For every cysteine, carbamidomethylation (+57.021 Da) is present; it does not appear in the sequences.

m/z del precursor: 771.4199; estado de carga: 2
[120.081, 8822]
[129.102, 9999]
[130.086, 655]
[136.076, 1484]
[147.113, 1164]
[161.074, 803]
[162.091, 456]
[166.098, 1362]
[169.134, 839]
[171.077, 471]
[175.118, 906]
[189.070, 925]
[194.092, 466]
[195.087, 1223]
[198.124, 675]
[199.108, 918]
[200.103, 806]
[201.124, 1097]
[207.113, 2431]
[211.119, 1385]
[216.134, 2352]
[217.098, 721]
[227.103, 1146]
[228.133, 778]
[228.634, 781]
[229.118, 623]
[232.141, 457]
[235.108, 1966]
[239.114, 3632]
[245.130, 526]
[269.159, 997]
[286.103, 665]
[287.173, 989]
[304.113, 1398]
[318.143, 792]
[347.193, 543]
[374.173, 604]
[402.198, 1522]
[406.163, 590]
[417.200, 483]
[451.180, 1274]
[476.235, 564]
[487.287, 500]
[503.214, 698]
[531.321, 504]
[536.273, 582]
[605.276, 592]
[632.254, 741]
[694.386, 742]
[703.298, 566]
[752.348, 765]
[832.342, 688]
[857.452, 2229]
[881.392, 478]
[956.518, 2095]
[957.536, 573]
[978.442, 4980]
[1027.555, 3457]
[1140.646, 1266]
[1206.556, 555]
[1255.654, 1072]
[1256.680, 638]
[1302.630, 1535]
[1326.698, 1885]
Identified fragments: y(1)+ +R at 175.118 | y(2)+ +G at 232.141 | y(5)+ +SLV at 531.321 | y(6)+ +Y at 694.386 | y(7)+ +Y at 857.452 | y(8)+ +V at 956.518 | y(9)+ +A at 1027.555 | y(10)+ +I at 1140.646 | y(11)+ +D at 1255.654 | y(12)+ +A at 1326.698 | b(2)+ +SK at 216.134 | b(3)+ +A at 287.173 | b(4)+ +D at 402.198 | b(2)-H2O+ at 198.124 | b(2)-NH3+ at 199.108 | b(3)-H2O+ at 269.159 | Y immonium at 136.076
Top candidate: SKADIAVYYSLVGR, probability 0.99
PTMs: none
Chemical formula: C70H112N18O21
Error: +0.2 ppm
Matched intensity: 27%
Backbone bonds with an ion: 10 of 13
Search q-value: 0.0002

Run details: The digest was prepared with trypsin. Which instrument and fragmentation? Q Exactive HF and HCD.